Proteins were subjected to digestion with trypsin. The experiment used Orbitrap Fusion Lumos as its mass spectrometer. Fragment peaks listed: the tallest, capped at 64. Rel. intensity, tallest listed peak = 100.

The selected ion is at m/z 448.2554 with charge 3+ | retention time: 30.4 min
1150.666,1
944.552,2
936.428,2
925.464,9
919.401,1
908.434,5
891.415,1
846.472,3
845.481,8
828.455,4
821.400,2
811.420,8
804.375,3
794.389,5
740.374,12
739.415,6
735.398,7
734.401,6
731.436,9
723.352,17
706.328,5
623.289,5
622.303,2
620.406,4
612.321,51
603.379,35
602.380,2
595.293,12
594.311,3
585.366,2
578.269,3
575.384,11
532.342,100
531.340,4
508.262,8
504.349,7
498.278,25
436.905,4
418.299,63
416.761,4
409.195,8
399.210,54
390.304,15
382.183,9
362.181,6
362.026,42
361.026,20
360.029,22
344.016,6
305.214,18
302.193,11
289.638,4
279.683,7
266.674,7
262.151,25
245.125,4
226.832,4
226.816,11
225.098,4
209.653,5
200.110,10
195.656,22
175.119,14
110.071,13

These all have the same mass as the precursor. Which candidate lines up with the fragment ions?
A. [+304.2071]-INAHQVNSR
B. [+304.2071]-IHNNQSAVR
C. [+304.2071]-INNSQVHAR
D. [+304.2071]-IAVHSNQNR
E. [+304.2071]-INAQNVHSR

Which one? E, [+304.2071]-INAQNVHSR. Compare the matched b and y ions: 8 for A, 3 for B, 5 for C, 3 for D and 15 for E.

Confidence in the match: firm
Peak annotations: Imm-H (110.07), y1 (175.12), y3++ (200.11), int(HS) (225.10), y2-NH3 (245.13), y2 (262.15), whole tag (305.21), y6-NH3++ (362.18), y3-NH3 (382.18), a1 (390.30), y3 (399.21), b1 (418.30), y4 (498.28), a2 (504.35), b2 (532.34), a3 (575.38), b3-H2O (585.37), y5-H2O (594.31), y5-NH3 (595.29), b3 (603.38), y5 (612.32), y6-NH3 (723.35), b4 (731.44), y6 (740.37), y7-NH3 (794.39), y7 (811.42), b5-NH3 (828.46), b5 (845.48), y8-NH3 (908.43), y8 (925.46), b6 (944.55)